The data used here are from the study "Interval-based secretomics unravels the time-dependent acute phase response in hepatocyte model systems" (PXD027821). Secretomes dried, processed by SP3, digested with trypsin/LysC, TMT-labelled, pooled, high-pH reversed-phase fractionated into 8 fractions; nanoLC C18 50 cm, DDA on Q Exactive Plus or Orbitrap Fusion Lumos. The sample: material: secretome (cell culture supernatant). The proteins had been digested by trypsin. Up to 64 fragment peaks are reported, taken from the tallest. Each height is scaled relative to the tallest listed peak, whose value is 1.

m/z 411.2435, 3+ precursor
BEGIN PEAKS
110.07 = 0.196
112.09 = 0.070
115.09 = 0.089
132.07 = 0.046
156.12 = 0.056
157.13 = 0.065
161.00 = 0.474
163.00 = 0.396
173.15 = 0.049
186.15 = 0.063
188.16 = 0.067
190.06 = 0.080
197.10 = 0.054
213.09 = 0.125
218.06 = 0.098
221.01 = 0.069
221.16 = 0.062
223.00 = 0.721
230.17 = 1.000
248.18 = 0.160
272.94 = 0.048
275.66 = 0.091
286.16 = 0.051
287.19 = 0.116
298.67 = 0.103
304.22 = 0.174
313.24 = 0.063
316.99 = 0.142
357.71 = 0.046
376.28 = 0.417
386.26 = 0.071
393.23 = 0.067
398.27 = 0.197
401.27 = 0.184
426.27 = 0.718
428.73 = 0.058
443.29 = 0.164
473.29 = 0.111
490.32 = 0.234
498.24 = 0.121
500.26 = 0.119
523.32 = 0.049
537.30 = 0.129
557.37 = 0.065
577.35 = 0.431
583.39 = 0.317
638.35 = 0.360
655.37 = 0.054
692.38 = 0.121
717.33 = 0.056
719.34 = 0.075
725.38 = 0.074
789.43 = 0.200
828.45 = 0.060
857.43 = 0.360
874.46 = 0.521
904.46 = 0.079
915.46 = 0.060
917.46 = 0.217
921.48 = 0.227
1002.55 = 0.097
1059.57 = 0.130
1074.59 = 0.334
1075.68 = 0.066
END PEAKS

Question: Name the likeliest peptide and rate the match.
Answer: (tmt)-GRPDSNK(tmt)
Confidence: very strong

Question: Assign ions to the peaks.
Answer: y1 376.28 | y2 490.32 | y3 577.35 | y4 692.38 | y5 789.43 | b1 287.19 | b2 443.29 | b4 655.37 | b6²⁺ 428.73 | y2-NH3 473.29 | b2-NH3 426.27 | b3-NH3 523.32 | b4-NH3 638.35 | b5-NH3 725.38 | imm(R-NH3) 112.09 | tag ion 230.17

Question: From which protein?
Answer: Carbohydrate-responsive element-binding protein (MLXIPL, Q9NP71), residues 640 to 646.